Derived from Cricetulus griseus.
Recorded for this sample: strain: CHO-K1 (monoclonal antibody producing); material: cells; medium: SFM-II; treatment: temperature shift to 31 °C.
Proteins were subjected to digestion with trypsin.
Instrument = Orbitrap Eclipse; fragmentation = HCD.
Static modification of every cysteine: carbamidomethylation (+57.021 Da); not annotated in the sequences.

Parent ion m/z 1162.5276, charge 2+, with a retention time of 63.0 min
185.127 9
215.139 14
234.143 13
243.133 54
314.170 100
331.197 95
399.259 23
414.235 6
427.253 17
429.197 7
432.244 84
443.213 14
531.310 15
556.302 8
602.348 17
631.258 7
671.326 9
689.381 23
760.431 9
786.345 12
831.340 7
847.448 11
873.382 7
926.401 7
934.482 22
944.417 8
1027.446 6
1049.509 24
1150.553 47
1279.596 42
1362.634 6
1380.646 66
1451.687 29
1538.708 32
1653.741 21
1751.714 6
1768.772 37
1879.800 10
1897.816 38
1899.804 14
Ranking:
1. LEAIEDDSATETDSSASAVTPSK: 99%
Modifications: none
Theoretical neutral mass: 2323.0551 Da
Error: -6.2 ppm
Intensity explained: 96%
Bond coverage: 19 of 22
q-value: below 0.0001
Neutral mass: 2323.041 Da
Residues the ladder does not order: L1-E2, S15-A16, S22-K23
Matched peaks:
234.143  y(2)
331.197  y(3)
432.244  y(4)
531.310  y(5)
602.348  y(6)
689.381  y(7)
847.448  y(9)
934.482  y(10)
1049.509  y(11)
1150.553  y(12)
1279.596  y(13)
1380.646  y(14)
1451.687  y(15)
1538.708  y(16)
1653.741  y(17)
1768.772  y(18)
1897.816  y(19)
243.133  b(2)
314.170  b(3)
427.253  b(4)
556.302  b(5)
671.326  b(6)
786.345  b(7)
873.382  b(8)
944.417  b(9)
414.235  y(4)-H2O
1362.634  y(14)-H2O
1879.800  y(19)-H2O
926.401  b(9)-H2O
1027.446  b(10)-H2O
215.139  a(2)
399.259  a(4)
185.127  AI internal
429.197  AIED internal
443.213  EAIE internal